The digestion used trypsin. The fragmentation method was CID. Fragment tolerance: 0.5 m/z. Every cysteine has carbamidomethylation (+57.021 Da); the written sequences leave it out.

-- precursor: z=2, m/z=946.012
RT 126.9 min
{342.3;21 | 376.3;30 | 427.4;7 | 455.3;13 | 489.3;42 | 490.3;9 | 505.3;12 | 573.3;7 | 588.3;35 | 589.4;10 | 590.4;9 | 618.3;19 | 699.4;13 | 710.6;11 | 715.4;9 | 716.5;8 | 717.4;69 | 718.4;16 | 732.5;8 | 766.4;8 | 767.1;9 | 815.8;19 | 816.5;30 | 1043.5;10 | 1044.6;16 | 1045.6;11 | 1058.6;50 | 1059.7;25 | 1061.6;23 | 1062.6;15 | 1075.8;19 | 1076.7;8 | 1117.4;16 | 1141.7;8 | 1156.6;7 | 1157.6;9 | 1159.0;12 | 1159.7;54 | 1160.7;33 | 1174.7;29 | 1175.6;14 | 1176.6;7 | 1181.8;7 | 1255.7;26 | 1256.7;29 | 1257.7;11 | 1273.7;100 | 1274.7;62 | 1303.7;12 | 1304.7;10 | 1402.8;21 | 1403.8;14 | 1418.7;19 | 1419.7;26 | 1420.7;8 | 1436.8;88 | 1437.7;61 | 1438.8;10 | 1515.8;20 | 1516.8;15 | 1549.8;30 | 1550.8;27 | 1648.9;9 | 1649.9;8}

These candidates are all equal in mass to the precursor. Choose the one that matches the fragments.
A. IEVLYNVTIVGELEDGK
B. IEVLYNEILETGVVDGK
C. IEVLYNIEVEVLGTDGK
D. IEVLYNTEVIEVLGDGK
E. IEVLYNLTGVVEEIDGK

D - IEVLYNTEVIEVLGDGK. b and y ions with a match: 11 for A, 10 for B, 11 for C, 19 for D and 10 for E.

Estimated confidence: 99%
Marked peaks: y12 1273.7, y13 1436.8, y7 717.4, y12 isotope 1274.7, y13 isotope 1437.7, y11 1159.7, y10 1058.6, y5 489.3, y6 588.3, y11 isotope 1160.7, b7-NH3 816.5, y4 376.3, y14 1549.8, b10 1174.7, y12-NH3 1256.7, y14 isotope 1550.8, y12-H2O 1255.7, y13-NH3 1419.7, y10 isotope 1059.7, b9 1061.6, b12 1402.8, b3 342.3, b13 1515.8, b5 618.3, y7 isotope 718.4, b9-NH3 1044.6, b13 isotope 1516.8, b9 isotope 1062.6, b10 isotope 1175.6, b12 isotope 1403.8, y7-H2O 699.4, b4 455.3, b11 1303.7, y12-NH3 isotope 1257.7, b9-NH3 isotope 1045.6, b9-H2O 1043.5, b11 isotope 1304.7, y6 isotope 589.4, b10-NH3 1157.6, y15 1648.9, y5 isotope 490.3, b6-NH3 715.4, y14-H2O^2+ 766.4, y11-H2O 1141.7, y13-NH3 isotope 1420.7, b6 732.5, y15 isotope 1649.9, b10-H2O 1156.6, a4 427.4